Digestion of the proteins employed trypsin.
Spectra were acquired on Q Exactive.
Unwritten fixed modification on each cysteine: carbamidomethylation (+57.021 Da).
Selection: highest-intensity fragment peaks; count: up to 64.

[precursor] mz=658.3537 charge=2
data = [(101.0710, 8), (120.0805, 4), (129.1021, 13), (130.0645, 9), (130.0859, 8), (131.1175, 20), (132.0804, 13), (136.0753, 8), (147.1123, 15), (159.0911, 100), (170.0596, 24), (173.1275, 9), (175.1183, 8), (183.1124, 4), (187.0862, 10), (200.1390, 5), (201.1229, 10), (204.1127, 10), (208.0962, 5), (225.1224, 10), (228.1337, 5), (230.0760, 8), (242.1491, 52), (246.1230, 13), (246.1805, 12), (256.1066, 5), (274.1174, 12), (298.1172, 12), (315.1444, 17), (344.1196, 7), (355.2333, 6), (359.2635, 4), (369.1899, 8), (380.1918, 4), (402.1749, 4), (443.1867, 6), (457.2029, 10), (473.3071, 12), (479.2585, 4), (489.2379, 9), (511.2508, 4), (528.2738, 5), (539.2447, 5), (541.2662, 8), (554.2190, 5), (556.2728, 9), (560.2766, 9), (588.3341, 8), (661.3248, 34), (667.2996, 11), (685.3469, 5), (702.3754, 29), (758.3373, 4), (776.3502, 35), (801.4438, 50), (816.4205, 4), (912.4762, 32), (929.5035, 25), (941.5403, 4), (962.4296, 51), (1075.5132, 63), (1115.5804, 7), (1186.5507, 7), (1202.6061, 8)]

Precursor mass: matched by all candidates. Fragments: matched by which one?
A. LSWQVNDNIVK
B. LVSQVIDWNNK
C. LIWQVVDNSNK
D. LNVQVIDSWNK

A

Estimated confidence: confident
What each peak is: 101.0710 imm Q, 129.1021 y1-H2O, 130.0859 y1-NH3, 147.1123 y1, 159.0911 imm W, 173.1275 a2, 183.1124 b2-H2O, 201.1229 b2, 246.1805 y2, 344.1196 internal NDN, 359.2635 y3, 369.1899 b3-H2O, 402.1749 internal SWQ, 443.1867 internal VNDN, 457.2029 internal QVND, 473.3071 y4, 588.3341 y5, 685.3469 y6-NH3, 702.3754 y6, 801.4438 y7, 912.4762 y8-NH3, 929.5035 y8, 1115.5804 y9, 1202.6061 y10
Likely co-fragmented peptide: LQLWDTAGQER, charge 2, m/z 658.83; its peaks: 175.1183 y1, 242.1491 b2, 355.2333 b3, 489.2379 y4, 560.2766 y5, 661.3248 y6, 776.3502 y7, 962.4296 y8, 1075.5132 y9